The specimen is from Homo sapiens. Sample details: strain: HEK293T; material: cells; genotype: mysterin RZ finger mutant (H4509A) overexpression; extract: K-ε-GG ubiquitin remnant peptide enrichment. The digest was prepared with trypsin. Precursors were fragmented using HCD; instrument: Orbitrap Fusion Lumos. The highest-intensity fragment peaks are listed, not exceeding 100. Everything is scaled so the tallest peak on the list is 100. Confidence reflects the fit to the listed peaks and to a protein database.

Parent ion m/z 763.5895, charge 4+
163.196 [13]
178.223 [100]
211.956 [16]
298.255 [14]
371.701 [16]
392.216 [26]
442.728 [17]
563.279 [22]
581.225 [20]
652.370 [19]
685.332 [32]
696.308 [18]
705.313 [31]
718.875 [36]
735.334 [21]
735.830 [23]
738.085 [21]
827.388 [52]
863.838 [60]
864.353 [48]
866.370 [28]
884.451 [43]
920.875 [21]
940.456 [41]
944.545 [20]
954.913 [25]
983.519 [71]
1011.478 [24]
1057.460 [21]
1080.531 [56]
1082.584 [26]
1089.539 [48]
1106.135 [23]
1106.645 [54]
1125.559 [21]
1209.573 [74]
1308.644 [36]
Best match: RGHDDLGDHYLDC(+57.02)GDLSNALK(+114.04)C(+57.02)YSR, probability 0.60
Observed mass: 3050.329 Da
Peaks accounted for: y5 (827.388) | y6 (940.456) | y8 (1125.559) | y8++ (563.279) | b8 (866.370) | b15++ (863.838) | y10-NH3 (1308.644) | b17-H2O++ (954.913)